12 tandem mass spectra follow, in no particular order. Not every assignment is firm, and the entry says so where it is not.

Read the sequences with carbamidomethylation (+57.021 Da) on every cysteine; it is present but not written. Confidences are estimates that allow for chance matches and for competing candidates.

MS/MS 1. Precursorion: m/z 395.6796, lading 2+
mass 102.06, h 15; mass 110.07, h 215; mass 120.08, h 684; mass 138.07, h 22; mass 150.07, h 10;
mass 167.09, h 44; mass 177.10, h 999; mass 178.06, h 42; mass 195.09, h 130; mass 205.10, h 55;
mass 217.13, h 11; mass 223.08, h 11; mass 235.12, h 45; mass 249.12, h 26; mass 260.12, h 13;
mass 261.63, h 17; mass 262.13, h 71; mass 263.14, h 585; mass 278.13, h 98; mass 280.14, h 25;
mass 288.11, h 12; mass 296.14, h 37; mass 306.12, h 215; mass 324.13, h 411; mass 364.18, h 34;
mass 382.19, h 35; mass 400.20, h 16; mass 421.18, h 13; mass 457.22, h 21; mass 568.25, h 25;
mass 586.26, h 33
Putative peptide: GFEGHPF
Certainty: high
Formula: C38H47N9O10 | Mass error: +0.1 ppm | Cleavages seen: 4 of 6 | Order taken from the database: G1-F2, P6-F7
Peak assignments: 102.06 Imm-E, 110.07 Imm-H, 120.08 Imm-F, 167.09 GH-CO internal, 177.10 a2, 195.09 GH internal, 205.10 b2, 235.12 HP internal, 263.14 y2, 306.12 EGH-H2O internal, 324.13 EGH internal, 382.19 y3-H2O, 400.20 y3, 421.18 EGHP internal, 457.22 y4, 568.25 y5-H2O, 586.26 y5

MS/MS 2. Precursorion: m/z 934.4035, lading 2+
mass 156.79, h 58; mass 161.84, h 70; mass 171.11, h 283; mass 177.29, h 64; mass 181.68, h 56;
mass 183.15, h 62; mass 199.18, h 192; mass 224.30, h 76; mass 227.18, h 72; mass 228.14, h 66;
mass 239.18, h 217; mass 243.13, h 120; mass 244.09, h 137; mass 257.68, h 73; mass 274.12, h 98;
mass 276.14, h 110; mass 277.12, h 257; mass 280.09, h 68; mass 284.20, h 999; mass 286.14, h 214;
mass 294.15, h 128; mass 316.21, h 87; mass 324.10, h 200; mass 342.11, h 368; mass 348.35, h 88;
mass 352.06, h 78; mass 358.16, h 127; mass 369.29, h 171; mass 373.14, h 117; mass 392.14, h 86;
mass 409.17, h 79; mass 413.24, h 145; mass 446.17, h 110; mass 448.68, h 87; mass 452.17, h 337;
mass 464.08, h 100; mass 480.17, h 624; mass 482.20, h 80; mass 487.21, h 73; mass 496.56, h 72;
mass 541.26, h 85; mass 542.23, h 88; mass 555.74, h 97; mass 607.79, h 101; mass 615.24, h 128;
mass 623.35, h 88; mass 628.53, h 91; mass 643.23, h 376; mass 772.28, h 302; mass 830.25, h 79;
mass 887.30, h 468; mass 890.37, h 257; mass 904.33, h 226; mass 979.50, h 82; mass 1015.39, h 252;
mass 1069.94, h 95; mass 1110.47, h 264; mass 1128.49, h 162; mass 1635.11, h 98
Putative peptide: none found

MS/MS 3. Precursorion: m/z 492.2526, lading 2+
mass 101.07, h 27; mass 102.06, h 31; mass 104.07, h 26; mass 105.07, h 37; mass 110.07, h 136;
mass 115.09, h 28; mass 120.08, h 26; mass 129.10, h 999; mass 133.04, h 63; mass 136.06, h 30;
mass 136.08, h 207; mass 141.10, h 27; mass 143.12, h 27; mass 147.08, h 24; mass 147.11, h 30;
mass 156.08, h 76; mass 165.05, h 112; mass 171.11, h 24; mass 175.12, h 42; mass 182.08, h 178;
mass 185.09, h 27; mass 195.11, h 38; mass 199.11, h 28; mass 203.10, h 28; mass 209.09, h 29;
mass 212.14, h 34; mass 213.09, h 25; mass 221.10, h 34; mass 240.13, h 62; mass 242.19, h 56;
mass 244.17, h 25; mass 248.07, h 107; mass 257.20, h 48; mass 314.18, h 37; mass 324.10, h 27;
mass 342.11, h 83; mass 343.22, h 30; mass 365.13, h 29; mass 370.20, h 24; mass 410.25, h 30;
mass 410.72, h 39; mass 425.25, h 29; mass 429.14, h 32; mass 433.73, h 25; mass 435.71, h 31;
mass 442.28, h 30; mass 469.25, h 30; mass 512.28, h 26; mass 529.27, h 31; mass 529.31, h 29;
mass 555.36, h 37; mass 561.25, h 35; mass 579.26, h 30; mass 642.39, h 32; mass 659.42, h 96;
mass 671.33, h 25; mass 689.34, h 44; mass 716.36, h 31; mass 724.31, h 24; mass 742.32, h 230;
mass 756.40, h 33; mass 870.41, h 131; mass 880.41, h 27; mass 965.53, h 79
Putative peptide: LKKGQSCY
Certainty: high
Formula: C42H70N12O13S | Mass error: +0.0 ppm | Cleavages seen: 5 of 7 | Order taken from the database: K3-Q5
Peak assignments: 101.07 Imm-Q, 133.04 Imm-C(cam), 136.08 Imm-Y, 182.08 y1, 242.19 b2, 314.18 KGQ internal, 324.10 y2-H2O, 342.11 y2, 429.14 y3, 435.71 y7++, 442.28 KKGQ internal, 555.36 b5, 642.39 b6, 724.31 y6-H2O, 742.32 y6, 870.41 y7

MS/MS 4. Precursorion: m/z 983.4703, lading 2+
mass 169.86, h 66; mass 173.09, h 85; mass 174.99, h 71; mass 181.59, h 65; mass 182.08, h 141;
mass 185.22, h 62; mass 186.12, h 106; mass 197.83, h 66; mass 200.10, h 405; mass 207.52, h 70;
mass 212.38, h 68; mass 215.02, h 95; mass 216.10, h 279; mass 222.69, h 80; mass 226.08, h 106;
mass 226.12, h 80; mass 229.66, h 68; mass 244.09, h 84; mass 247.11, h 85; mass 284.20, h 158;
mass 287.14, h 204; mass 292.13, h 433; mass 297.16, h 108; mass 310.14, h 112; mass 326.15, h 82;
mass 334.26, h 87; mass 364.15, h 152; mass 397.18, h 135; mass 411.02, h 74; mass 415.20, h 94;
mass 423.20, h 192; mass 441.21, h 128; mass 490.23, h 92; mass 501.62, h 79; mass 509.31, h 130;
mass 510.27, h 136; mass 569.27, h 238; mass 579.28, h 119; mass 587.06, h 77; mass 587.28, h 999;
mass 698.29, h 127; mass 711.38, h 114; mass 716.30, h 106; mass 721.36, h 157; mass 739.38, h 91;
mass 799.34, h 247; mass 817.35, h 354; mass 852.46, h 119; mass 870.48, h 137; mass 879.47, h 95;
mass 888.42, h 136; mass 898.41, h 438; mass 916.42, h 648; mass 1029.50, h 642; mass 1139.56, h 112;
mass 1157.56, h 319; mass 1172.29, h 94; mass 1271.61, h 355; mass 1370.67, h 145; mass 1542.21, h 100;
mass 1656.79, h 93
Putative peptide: TAGDFSHTVIQNVSQAQY
Certainty: very high
Formula: C85H128N24O30 | Mass error: +1.6 ppm | Cleavages seen: 10 of 17 | Order taken from the database: T1-A2, G3-H7, S14-A16
Peak assignments: 173.09 b2, 182.08 y1, 200.10 QA internal, 216.10 SQ internal, 244.09 AGD internal, 287.14 SQA internal, 292.13 y2-H2O, 310.14 y2, 326.15 SHT internal, 364.15 y3-NH3, 415.20 SQAQ internal, 579.28 b11++, 698.29 b7-H2O, 716.30 b7, 799.34 b8-H2O, 817.35 b8, 888.42 y16-H2O++, 898.41 b9-H2O, 916.42 b9, 1029.50 b10, 1139.56 b11-H2O, 1157.56 b11, 1271.61 b12, 1370.67 b13, 1656.79 b16

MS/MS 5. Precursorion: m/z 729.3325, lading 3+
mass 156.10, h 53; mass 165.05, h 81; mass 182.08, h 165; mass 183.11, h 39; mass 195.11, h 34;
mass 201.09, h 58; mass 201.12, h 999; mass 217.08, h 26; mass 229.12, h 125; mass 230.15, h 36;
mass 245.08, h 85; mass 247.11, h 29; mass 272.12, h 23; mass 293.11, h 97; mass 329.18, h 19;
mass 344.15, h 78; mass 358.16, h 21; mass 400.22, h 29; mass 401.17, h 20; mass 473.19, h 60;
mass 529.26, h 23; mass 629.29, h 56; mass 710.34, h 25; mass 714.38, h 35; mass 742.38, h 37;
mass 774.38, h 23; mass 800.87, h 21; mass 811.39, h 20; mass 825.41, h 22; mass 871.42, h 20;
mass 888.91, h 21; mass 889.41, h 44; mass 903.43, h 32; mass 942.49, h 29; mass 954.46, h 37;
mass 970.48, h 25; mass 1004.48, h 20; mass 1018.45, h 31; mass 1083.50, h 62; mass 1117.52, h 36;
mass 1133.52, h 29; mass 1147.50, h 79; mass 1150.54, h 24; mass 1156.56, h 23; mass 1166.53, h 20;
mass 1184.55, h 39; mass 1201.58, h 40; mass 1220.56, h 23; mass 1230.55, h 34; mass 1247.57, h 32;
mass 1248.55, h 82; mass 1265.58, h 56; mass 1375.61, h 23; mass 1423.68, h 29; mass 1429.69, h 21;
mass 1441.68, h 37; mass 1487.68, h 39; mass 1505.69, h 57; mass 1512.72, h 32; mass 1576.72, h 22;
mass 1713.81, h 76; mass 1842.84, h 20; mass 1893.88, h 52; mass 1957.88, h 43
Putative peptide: DIDEIDRIM(ox)EETKEAAEY
Certainty: very high
Formula: C91H144N22O38S | Mass error: +1.1 ppm | Cleavages seen: 9 of 17 | Order taken from the database: D1-I2, D6-I8, K13-E17
Peak assignments: 182.08 y1, 201.09 EA internal, 201.12 a2, 217.08 DE-CO internal, 229.12 b2, 230.15 TK internal, 245.08 DE internal, 272.12 EAA internal, 293.11 y2-H2O, 329.18 KEA internal, 344.15 b3, 358.16 IDE internal, 400.22 KEAA internal, 401.17 EAAE internal, 473.19 b4, 710.34 y6, 800.87 y13++, 811.39 y7, 942.49 a8, 970.48 b8, 1117.52 b9, 1375.61 b11, 1713.81 y14, 1842.84 y15, 1893.88 y16-CH4SO, 1957.88 y16

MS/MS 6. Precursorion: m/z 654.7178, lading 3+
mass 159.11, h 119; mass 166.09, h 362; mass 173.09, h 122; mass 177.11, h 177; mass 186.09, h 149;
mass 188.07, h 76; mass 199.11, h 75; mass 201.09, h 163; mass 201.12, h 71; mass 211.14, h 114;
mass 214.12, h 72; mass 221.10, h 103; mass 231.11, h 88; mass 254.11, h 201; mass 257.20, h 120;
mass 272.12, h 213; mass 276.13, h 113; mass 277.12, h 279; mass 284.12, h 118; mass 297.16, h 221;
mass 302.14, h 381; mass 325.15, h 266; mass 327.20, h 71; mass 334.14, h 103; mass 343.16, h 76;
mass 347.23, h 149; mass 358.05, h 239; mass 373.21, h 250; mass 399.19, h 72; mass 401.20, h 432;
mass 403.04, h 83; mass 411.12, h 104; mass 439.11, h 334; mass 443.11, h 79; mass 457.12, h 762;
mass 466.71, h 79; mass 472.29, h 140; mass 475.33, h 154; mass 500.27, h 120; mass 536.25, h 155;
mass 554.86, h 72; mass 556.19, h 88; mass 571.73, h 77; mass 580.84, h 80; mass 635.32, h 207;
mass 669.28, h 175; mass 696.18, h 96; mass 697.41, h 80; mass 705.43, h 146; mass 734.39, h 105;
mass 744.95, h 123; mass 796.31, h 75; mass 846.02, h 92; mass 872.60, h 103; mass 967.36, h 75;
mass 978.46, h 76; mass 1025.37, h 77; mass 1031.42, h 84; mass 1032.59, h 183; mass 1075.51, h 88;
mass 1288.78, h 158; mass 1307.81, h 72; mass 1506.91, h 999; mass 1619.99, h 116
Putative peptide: EAAALPTAEHVVKAVKKSL
Certainty: very high
Formula: C88H152N24O26 | Mass error: +0.3 ppm | Cleavages seen: 9 of 18 | Order taken from the database: E1-A2, T7-E9, H10-V11, V12-V15, K17-L19
Peak assignments: 173.09 a2, 201.09 b2, 201.12 y2-H2O, 214.12 AAA internal, 254.11 b3-H2O, 272.12 b3, 284.12 TAE-H2O internal, 302.14 TAE internal, 325.15 b4-H2O, 327.20 AAAL internal, 343.16 b4, 347.23 y3, 399.19 PTAE internal, 475.33 y4, 536.25 PTAEH internal, 554.86 y10++, 635.32 PTAEHV internal, 705.43 y13++, 744.95 y14-H2O++, 846.02 y16++, 872.60 y8, 1506.91 y14, 1619.99 y15

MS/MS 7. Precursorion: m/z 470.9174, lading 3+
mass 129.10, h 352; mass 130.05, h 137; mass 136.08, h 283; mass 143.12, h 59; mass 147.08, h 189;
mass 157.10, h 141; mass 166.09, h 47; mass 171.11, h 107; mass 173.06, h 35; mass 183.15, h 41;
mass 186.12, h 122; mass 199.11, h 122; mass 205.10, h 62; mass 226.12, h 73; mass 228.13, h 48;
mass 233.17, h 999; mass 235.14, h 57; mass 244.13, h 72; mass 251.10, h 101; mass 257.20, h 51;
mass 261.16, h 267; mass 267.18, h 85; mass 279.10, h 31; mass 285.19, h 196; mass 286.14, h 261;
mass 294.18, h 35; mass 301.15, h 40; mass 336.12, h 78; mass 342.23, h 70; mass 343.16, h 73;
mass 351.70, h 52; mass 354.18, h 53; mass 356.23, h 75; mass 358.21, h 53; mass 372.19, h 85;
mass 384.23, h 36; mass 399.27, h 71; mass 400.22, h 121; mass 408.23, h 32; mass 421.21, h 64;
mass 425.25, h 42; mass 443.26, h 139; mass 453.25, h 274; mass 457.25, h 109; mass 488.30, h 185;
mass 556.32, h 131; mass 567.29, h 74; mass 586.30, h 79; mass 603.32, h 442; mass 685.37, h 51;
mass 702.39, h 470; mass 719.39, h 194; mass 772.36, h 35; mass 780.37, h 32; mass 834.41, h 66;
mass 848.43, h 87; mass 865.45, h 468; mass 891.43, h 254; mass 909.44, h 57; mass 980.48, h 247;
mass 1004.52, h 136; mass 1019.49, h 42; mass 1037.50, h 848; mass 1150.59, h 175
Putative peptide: unidentified

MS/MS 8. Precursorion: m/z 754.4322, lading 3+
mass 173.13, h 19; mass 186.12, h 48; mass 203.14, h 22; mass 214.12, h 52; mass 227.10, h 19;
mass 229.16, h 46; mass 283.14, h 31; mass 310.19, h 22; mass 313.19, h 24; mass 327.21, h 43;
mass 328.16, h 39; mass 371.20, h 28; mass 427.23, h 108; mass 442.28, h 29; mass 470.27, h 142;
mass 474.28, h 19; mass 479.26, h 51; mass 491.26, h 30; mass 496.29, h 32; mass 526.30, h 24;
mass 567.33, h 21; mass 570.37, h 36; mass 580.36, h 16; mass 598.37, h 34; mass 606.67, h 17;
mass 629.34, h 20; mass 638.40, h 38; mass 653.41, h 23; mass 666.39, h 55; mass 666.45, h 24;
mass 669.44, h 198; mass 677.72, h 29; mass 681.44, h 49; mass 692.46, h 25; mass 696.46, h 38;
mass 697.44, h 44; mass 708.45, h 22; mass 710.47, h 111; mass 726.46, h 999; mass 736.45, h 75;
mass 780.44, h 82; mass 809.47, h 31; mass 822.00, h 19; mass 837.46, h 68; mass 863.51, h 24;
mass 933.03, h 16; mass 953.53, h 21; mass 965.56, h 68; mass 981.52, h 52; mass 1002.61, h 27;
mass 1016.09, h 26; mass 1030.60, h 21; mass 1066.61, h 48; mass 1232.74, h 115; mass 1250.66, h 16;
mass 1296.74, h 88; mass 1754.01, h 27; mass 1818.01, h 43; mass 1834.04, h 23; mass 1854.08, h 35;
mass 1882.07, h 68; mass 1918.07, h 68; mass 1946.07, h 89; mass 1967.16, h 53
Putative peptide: DRVVPVNGKPEIRPIM(ox)QIAL
Certainty: very high
Formula: C100H173N29O28S | Mass error: +1.0 ppm | Cleavages seen: 10 of 19 | Order taken from the database: D1-V3, P10-M16, A19-L20
Peak assignments: 203.14 y2, 371.20 b3, 442.28 a4, 470.27 b4, 474.28 b9-H2O++, 567.33 b5, 638.40 a6, 666.39 b6, 780.44 b7, 809.47 a8, 837.46 b8, 965.56 b9, 1232.74 y11-CH4SO, 1296.74 y11, 1754.01 b16-CH4SO, 1818.01 b16, 1882.07 b17-CH4SO, 1918.07 a17, 1946.07 b17

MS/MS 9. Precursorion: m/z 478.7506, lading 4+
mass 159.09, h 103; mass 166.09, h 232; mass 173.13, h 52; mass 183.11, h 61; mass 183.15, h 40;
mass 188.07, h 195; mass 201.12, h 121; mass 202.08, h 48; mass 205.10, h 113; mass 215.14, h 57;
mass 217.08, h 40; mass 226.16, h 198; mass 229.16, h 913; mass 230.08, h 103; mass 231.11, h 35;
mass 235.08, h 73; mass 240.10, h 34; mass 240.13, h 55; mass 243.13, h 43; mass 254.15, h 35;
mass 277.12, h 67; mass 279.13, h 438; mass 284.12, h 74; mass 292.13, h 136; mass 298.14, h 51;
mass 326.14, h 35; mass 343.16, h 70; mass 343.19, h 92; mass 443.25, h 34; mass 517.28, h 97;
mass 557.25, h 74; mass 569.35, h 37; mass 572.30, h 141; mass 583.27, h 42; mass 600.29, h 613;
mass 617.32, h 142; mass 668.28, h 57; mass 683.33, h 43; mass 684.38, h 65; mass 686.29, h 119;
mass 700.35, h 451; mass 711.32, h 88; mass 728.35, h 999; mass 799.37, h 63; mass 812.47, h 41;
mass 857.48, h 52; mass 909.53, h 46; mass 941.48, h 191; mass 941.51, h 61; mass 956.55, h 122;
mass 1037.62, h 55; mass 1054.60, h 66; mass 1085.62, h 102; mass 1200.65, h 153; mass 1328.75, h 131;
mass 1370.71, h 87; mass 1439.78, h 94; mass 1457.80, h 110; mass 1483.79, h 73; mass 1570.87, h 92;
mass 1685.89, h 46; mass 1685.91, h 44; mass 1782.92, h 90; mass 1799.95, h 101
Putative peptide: no peptide assigned

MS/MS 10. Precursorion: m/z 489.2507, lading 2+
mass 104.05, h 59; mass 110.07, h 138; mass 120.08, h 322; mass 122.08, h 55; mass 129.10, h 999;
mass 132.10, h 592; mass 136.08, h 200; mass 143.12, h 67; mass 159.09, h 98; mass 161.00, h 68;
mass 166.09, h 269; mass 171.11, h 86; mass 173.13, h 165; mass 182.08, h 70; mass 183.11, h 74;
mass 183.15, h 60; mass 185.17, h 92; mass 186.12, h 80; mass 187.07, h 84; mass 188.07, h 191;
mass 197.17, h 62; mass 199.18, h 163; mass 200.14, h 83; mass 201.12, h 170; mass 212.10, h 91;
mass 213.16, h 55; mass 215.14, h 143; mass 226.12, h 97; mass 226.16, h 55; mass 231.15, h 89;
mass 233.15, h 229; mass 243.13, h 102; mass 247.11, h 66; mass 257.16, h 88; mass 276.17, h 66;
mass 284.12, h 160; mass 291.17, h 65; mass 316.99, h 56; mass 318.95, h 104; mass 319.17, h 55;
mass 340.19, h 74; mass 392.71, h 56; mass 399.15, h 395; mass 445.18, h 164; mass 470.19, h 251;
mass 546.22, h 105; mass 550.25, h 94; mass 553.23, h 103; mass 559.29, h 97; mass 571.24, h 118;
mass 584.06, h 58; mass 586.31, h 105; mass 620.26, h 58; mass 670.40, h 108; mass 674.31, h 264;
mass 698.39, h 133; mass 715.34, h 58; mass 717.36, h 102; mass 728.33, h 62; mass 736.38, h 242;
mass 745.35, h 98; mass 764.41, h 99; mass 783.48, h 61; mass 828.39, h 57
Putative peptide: KFPDADATL
Certainty: high
Formula: C44H68N10O15 | Mass error: +0.3 ppm | Cleavages seen: 5 of 8 | Order taken from the database: K1-F2, P3-A5
Peak assignments: 120.08 Imm-F, 132.10 y1, 215.14 y2-H2O, 233.15 y2, 276.17 b2, 284.12 PDA internal, 399.15 PDAD internal, 470.19 PDADA internal, 559.29 b5, 571.24 PDADAT internal, 674.31 b6, 717.36 a7, 745.35 b7, 828.39 b8-H2O

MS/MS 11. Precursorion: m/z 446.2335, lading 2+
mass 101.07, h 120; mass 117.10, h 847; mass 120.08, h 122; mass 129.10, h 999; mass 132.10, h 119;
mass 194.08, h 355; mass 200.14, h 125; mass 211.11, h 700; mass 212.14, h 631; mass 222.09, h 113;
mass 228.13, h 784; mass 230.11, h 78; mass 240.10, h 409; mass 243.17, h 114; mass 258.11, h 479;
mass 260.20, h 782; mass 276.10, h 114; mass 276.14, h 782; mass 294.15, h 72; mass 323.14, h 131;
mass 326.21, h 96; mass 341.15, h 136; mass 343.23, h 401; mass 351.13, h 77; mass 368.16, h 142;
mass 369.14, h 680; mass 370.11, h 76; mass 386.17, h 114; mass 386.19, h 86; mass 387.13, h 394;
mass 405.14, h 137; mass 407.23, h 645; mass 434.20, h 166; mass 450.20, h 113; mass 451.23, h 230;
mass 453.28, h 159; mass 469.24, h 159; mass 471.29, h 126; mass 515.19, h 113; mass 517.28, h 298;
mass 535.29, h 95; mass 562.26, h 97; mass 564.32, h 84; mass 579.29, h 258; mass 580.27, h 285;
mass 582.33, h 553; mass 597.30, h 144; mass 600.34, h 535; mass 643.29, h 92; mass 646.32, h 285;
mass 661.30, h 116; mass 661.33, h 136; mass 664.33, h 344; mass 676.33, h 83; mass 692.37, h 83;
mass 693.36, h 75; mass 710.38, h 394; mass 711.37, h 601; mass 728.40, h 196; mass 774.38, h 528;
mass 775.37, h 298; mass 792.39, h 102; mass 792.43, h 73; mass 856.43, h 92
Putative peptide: VQEQM(ox)KL
Certainty: very high
Formula: C37H66N10O13S | Mass error: -0.8 ppm | Cleavages seen: 6 of 6 | Order taken from the database: none
Peak assignments: 101.07 Imm-Q, 132.10 y1, 200.14 a2, 211.11 b2-NH3, 228.13 b2, 243.17 y2-NH3, 260.20 y2, 343.23 y3-CH4SO, 368.16 QEQ-H2O internal, 386.17 QEQ internal, 387.13 EQM(ox)-H2O internal, 405.14 EQM(ox) internal, 407.23 y3, 471.29 y4-CH4SO, 517.28 y4-H2O, 535.29 y4, 600.34 y5-CH4SO, 646.32 y5-H2O, 664.33 y5, 728.40 y6-CH4SO, 774.38 y6-H2O, 775.37 y6-NH3, 792.39 y6

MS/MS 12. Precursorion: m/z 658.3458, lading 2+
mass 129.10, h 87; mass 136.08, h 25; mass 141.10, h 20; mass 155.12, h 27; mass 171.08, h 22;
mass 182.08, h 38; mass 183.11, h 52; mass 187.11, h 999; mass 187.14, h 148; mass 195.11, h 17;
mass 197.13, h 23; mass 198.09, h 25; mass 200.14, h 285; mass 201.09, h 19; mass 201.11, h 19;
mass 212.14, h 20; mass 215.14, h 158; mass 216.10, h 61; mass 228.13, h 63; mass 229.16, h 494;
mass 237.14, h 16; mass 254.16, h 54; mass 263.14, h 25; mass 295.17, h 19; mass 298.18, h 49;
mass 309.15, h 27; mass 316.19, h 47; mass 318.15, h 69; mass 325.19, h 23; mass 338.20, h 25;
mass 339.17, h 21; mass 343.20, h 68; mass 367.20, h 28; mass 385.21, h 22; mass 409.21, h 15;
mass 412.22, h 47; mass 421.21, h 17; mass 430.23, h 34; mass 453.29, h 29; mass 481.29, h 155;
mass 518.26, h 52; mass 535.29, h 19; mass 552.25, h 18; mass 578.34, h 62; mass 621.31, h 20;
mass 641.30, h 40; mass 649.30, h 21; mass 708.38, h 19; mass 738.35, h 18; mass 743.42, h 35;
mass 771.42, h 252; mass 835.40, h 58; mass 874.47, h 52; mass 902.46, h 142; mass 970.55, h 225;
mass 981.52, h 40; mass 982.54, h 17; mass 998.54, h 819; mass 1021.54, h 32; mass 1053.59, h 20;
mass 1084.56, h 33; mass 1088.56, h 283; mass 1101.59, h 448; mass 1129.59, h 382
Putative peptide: no peptide assigned

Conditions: Sample source (organism): Caenorhabditis elegans. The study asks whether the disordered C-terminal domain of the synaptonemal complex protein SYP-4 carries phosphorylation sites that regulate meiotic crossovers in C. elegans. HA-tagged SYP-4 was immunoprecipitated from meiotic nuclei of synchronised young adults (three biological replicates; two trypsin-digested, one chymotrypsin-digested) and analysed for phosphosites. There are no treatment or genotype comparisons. The enzyme used for digestion was chymotrypsin.